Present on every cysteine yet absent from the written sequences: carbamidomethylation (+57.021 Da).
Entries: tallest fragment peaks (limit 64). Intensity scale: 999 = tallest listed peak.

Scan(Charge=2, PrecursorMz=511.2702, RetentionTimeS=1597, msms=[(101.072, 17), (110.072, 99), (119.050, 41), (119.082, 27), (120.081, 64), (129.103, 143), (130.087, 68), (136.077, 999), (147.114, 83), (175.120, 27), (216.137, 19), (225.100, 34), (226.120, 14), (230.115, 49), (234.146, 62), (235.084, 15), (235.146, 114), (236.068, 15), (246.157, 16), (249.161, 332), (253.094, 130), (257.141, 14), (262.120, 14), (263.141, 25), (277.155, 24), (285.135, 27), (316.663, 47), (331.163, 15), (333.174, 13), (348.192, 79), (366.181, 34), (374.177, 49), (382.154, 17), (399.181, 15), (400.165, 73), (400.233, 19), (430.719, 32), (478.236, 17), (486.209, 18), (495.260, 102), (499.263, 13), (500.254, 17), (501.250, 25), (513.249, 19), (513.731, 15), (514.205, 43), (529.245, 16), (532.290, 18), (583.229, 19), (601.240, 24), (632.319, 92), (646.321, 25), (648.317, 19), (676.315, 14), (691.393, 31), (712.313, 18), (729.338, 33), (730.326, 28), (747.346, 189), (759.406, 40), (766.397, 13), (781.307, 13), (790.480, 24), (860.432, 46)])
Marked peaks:
y1 +K 147.114
y5 646.321
y6 +I 759.406
b2 +YV 263.141
y1-H2O 129.103
y1-NH3 130.087
y4-H2O 499.263
y4-NH3 500.254
a2 235.146
imm(Q) 101.072
imm(Y) 136.077
Matches: {"YVIEQQNK": "55%", "GEGGIIFNSK": "20%", "something else": "25%"}
The evidence is split between these peptides.

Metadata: Species of origin: Candida albicans. Experimental condition: material: isolated mitochondria; extract: FASP trypsin digest. The sample was digested using trypsin. Acquired on LTQ Orbitrap Elite with HCD.